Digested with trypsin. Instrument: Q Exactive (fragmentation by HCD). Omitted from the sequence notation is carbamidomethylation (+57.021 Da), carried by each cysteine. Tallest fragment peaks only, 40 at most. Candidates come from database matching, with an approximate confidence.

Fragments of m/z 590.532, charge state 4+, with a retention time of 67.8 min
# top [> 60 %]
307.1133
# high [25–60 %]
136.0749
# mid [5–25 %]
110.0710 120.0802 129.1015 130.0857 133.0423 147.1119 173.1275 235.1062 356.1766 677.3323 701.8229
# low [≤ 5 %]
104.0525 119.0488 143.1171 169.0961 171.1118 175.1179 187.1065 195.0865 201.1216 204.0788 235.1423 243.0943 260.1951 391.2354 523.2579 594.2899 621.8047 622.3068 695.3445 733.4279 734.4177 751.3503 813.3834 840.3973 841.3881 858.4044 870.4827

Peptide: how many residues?
It has 22 residues.

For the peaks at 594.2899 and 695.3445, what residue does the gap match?
The gap is 101.0546, which matches threonine (T), residue mass 101.0477.

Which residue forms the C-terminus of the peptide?
K, lysine.

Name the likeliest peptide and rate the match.
SLGHQATYVCADDAHGTAIMLK 0.99

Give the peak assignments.
104.0525 → immonium M
110.0710 → immonium H
129.1015 → y1-H2O
130.0857 → y1-NH3
133.0423 → immonium C(cam)
136.0749 → immonium Y
143.1171 → internal LG-CO
147.1119 → y1
171.1118 → internal LG
173.1275 → a2
195.0865 → internal GH
201.1216 → b2
260.1951 → y2
391.2354 → y3
523.2579 → b5
594.2899 → b6
621.8047 → y12^2
622.3068 → y12^2 isotope
677.3323 → b7-H2O
695.3445 → b7
701.8229 → y13^2
733.4279 → y7
751.3503 → y14^2
840.3973 → b8-H2O
841.3881 → b8-NH3
858.4044 → b8
870.4827 → y8

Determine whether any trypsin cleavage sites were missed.
Zero missed sites.